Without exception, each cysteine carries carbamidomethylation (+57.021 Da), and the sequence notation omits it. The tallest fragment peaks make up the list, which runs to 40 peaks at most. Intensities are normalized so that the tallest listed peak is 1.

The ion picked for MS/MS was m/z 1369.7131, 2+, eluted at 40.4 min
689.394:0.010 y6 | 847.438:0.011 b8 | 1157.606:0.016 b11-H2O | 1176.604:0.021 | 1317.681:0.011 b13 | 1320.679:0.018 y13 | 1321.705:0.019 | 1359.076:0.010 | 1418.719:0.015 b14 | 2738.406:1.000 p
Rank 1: YAQGVQSLQSLAATPGAYTAASTVNLR (prob. 0.60); alternatively none of these (prob. 0.40)
Precursor neutral mass: 2737.412 Da

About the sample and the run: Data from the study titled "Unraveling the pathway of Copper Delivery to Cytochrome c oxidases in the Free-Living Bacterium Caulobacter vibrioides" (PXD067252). Species: Caulobacter vibrioides NA1000. Recorded for this sample: strain: NA1000; material: whole cells. Peptides were generated by digestion with trypsin. Note that the instrument was timsTOF Pro.